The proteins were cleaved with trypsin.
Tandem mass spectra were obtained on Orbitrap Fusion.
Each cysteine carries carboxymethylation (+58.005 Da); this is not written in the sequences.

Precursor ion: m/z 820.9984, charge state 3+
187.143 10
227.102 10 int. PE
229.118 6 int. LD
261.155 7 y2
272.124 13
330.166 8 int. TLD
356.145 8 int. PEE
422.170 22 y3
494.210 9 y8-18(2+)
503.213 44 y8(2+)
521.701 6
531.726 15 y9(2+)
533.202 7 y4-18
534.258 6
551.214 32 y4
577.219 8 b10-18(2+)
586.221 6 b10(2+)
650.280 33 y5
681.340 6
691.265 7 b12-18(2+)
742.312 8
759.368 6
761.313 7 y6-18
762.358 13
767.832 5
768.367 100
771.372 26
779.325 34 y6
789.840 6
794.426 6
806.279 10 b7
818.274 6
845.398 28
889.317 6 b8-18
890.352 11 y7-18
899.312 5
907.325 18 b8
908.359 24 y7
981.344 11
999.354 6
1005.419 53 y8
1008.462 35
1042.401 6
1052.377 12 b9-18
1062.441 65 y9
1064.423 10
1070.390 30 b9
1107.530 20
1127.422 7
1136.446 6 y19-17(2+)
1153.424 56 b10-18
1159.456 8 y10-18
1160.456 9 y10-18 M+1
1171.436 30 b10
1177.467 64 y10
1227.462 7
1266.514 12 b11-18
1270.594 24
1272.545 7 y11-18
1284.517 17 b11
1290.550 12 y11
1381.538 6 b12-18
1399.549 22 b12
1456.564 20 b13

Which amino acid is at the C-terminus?
Lysine, symbol K.

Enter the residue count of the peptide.
Residues: 21.

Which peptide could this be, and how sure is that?
ATYGCHDTYTLDGPEEVECNK
Match confidence: 99%

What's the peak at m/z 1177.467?
mz=1177.467; ion=y10; description=the last 10 residues (DGPEEVECNK), charge 1+

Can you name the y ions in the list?
y2, y3, y4, y5, y6, y7, y8, y9, y10 and y11.

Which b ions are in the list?
b7, b8, b9, b10, b11, b12 and b13.

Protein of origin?
Beta-2-glycoprotein 1 (APOH, A0A8D1VIU0), residues 230 to 250.